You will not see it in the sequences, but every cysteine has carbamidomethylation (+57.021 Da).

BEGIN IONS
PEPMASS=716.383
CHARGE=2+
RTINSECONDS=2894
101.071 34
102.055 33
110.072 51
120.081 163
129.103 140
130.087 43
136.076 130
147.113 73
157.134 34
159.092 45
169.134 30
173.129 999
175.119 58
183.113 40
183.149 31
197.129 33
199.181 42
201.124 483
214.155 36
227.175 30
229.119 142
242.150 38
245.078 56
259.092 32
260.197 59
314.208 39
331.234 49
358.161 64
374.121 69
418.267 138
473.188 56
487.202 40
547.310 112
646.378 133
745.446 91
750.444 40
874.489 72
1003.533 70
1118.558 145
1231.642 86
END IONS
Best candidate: SLLDEEVVESALK
Certainty: almost certain, 99%
Could also be: -
Molecular formula: C62H106N14O24
Calculated monoisotopic mass: 1430.7504 Da
Explained intensity: 82%
Bonds covered: 11 of 12
Neutral mass: 1430.751 Da
Order taken from the database: S1-L2
Fragment matches: immonium E at 102.055, y1-H2O at 129.103, y1-NH3 at 130.087, y1 at 147.113, a2 at 173.129, b2-H2O at 183.113, int. LL-CO at 199.181, b2 at 201.124, int. LL at 227.175, int. LD at 229.119, int. DE at 245.078, int. EE at 259.092, y2 at 260.197, b3 at 314.208, y3 at 331.234, int. LDE at 358.161, int. DEE at 374.121, y4 at 418.267, int. DEEV at 473.188, int. LDEE at 487.202, y5 at 547.310, y6 at 646.378, y7 at 745.446, y8 at 874.489, y9 at 1003.533, y10 at 1118.558, y11 at 1231.642

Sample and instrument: The origin of the sample is Macrostomum lignano. Conditions of this sample: strain: DV1. The digestion used trypsin. Acquisition: HCD on Q Exactive.